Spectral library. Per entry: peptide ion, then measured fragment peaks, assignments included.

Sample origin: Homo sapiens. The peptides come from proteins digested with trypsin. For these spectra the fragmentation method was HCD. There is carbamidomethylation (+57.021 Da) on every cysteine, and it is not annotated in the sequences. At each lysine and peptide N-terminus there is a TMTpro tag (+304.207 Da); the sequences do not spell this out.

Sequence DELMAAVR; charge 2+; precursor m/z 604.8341
110.071 ... 13.6; 112.087 ... 6.2 "immonium R-NH3"; 116.070 ... 6.4; 116.504 ... 5.1; 117.062 ... 4.2
117.173 ... 3.7; 142.097 ... 7.5; 143.117 ... 5.7; 154.158 ... 8.5; 157.108 ... 3.9 "y1-H2O"
158.092 ... 11.9 "y1-NH3"; 171.112 ... 4.2; 175.119 ... 87.8 "y1"; 227.749 ... 4.9; 230.171 ... 12.2
233.182 ... 5.8; 243.133 ... 4.1; 257.160 ... 13.6 "y2-NH3"; 274.121 ... 3.7 "internal-MAA"; 274.187 ... 4.2 "y2"
305.214 ... 9.6 "intact tag"; 328.198 ... 7.5 "y3-NH3"; 345.223 ... 6.8 "y3"; 388.289 ... 4.0; 397.208 ... 5.2
404.282 ... 4.2; 416.260 ... 9.0 "y4"; 418.299 ... 4.4; 420.242 ... 14.2 "b1"; 451.320 ... 10.0
506.289 ... 5.2; 547.299 ... 6.2 "y5"; 549.285 ... 19.0 "b2"; 562.353 ... 4.9; 634.373 ... 5.2 "a3"
660.384 ... 28.1 "y6"; 662.367 ... 49.1 "b3"; 771.416 ... 3.7 "y7-H2O"; 789.426 ... 80.7 "y7"; 793.408 ... 29.6 "b4"
864.444 ... 29.9 "b5"; 904.455 ... 3.6; 935.480 ... 24.5 "b6"; 961.471 ... 4.0; 976.489 ... 4.2
979.498 ... 11.6; 1029.504 ... 7.6; 1030.504 ... 16.4; 1033.507 ... 7.4; 1034.513 ... 14.6
1036.516 ... 16.2; 1046.528 ... 26.1; 1047.523 ... 82.2; 1047.641 ... 4.3; 1048.523 ... 100.0
1048.640 ... 6.2; 1051.532 ... 56.9; 1052.535 ... 70.7; 1053.538 ... 91.5; 1075.522 ... 4.5
1076.522 ... 5.2; 1077.521 ... 7.3; 1080.529 ... 6.4; 1083.541 ... 3.8
How sure: 0.99

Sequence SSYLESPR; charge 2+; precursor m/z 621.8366
112.087 ... 9.4 "immonium R-NH3"; 115.087 ... 6.4; 120.840 ... 4.5; 136.076 ... 5.7 "immonium Y"; 140.082 ... 9.5
158.092 ... 9.2 "y1-NH3"; 175.119 ... 26.0 "y1"; 212.139 ... 7.0; 230.171 ... 18.9; 233.181 ... 6.9
255.145 ... 47.8 "y2-NH3"; 272.171 ... 25.6 "y2"; 305.216 ... 12.7 "intact tag"; 324.167 ... 5.7; 342.177 ... 13.5 "y3-NH3"
359.204 ... 49.1 "y3"; 392.249 ... 7.7 "b1"; 408.262 ... 4.6; 436.257 ... 9.6; 451.321 ... 22.8
479.280 ... 11.2 "b2"; 488.248 ... 5.7 "y4"; 550.389 ... 5.8; 601.331 ... 7.3 "y5"; 607.323 ... 8.9
612.829 ... 4.9 "prec-H2O(2+)"; 614.348 ... 8.1 "a3"; 637.421 ... 6.7; 642.342 ... 40.7 "b3"; 694.352 ... 10.6
727.432 ... 5.1 "a4"; 755.427 ... 28.5 "b4"; 764.391 ... 6.2 "y6"; 765.426 ... 4.8; 793.423 ... 9.7
808.485 ... 10.8; 851.424 ... 11.4 "y7"; 884.469 ... 28.8 "b5"; 938.452 ... 5.3; 939.540 ... 5.6
953.488 ... 4.8 "b6-H2O"; 971.501 ... 11.5 "b6"; 1010.484 ... 4.5; 1013.496 ... 10.4; 1051.512 ... 6.1
1052.516 ... 8.1; 1056.532 ... 4.5; 1063.509 ... 7.8; 1064.499 ... 15.7; 1067.513 ... 9.0
1068.514 ... 13.1; 1069.516 ... 13.5; 1070.518 ... 15.8; 1071.508 ... 7.2; 1080.527 ... 30.6
1081.521 ... 74.6; 1082.519 ... 97.0; 1085.531 ... 71.1; 1086.532 ... 86.8; 1087.538 ... 100.0
1089.562 ... 13.0; 1110.520 ... 5.4; 1111.517 ... 5.7; 1113.531 ... 7.2
How sure: 0.99

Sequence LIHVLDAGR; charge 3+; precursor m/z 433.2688
110.071 ... 100.0 "immonium H"; 112.087 ... 1.7 "immonium R-NH3"; 120.081 ... 8.6; 136.076 ... 2.7; 138.066 ... 2.6
148.087 ... 5.4; 158.092 ... 4.5 "y1-NH3"; 166.061 ... 17.5; 175.119 ... 8.3 "y1"; 185.165 ... 1.9
193.108 ... 2.2; 196.090 ... 9.4; 209.139 ... 3.9; 215.113 ... 2.9 "y2-NH3"; 221.103 ... 3.5
227.744 ... 1.9; 227.760 ... 2.0; 229.119 ... 1.8 "internal-LD"; 230.171 ... 5.5; 232.178 ... 1.7
233.182 ... 3.1; 241.112 ... 11.1; 248.196 ... 5.8; 252.080 ... 13.6; 257.140 ... 5.3 "y5-H2O(2+)"
269.106 ... 34.9; 285.134 ... 4.9; 303.177 ... 23.1 "y3"; 304.211 ... 5.9; 304.231 ... 2.8
305.216 ... 29.1 "intact tag"; 320.728 ... 1.9; 322.241 ... 11.0; 334.725 ... 7.5 "b3(2+)"; 362.238 ... 1.9
367.727 ... 1.7; 368.228 ... 14.1; 384.212 ... 3.5 "y7(2+)"; 388.291 ... 3.1; 390.304 ... 6.3 "a1"
392.246 ... 2.1; 398.161 ... 1.8; 405.258 ... 13.3; 405.280 ... 32.4; 406.264 ... 22.4
416.176 ... 4.8; 418.204 ... 7.6 "y4"; 418.299 ... 32.3 "b1"; 450.319 ... 2.5; 451.322 ... 28.5
489.335 ... 3.1; 503.389 ... 3.1 "a2"; 531.288 ... 17.1 "y5"; 531.383 ... 34.7 "b2"; 574.308 ... 2.1
575.306 ... 2.4; 582.359 ... 1.9; 588.404 ... 2.1; 597.385 ... 4.0; 598.390 ... 38.5
630.356 ... 14.8 "y6"; 668.444 ... 2.5 "b3"; 735.450 ... 2.2; 767.413 ... 4.2 "y7"
How sure: 0.99

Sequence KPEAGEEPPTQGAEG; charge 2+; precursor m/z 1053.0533
167.118 ... 4.5; 181.097 ... 4.9 "internal-PT-H2O"; 187.071 ... 7.8 "y2-H2O"; 199.108 ... 3.4 "internal-PT"; 227.754 ... 5.5
230.170 ... 4.8; 252.135 ... 4.7; 268.165 ... 3.6; 296.160 ... 12.2 "internal-PPT"; 305.215 ... 9.4 "intact tag"
309.156 ... 4.2 "internal-PTQ-H2O"; 313.187 ... 4.3; 327.165 ... 5.8 "internal-PTQ"; 369.264 ... 7.0; 380.193 ... 5.1
386.168 ... 4.7 "internal-QGAE"; 388.289 ... 6.3; 396.224 ... 5.2; 406.207 ... 6.8; 424.218 ... 19.9 "internal-PPTQ"
443.188 ... 5.6 "y5-H2O"; 461.198 ... 4.6 "y5"; 481.238 ... 8.3 "internal-PPTQG"; 482.309 ... 5.9; 517.826 ... 4.1
524.280 ... 13.4; 546.341 ... 7.7; 552.276 ... 7.7 "internal-PPTQGA"; 577.380 ... 4.6; 610.861 ... 21.0
613.245 ... 5.2 "internal-PEAGEE"; 653.326 ... 7.7; 653.388 ... 4.1; 659.297 ... 13.9 "y7"; 661.386 ... 11.6
675.381 ... 46.5 "b7(2+)"; 681.320 ... 11.1; 700.908 ... 4.4; 709.523 ... 9.9 "a1"; 710.299 ... 4.8
714.895 ... 4.1 "b8-H2O(2+)"; 723.908 ... 52.2 "b8(2+)"; 736.514 ... 6.4; 737.517 ... 99.2 "b1"; 738.339 ... 8.2 "y8-H2O"
739.327 ... 10.4 "y8-NH3"; 756.350 ... 100.0 "y8"; 813.953 ... 6.9 "b10-H2O(2+)"; 822.963 ... 7.6 "b10(2+)"; 831.466 ... 3.8
886.984 ... 4.3 "b11(2+)"; 887.490 ... 6.0 "b11(2+)+i"; 915.503 ... 5.7 "b12(2+)"; 922.456 ... 3.7; 963.612 ... 10.3 "b3"
1034.654 ... 8.4 "b4"; 1091.670 ... 3.9 "b5"; 1189.612 ... 4.9; 1195.635 ... 4.6; 1220.712 ... 20.5 "b6"
1321.766 ... 17.5 "a7"; 1349.756 ... 52.5 "b7"; 1350.575 ... 4.4 "y14-H2O"; 1919.491 ... 3.5
How sure: 0.99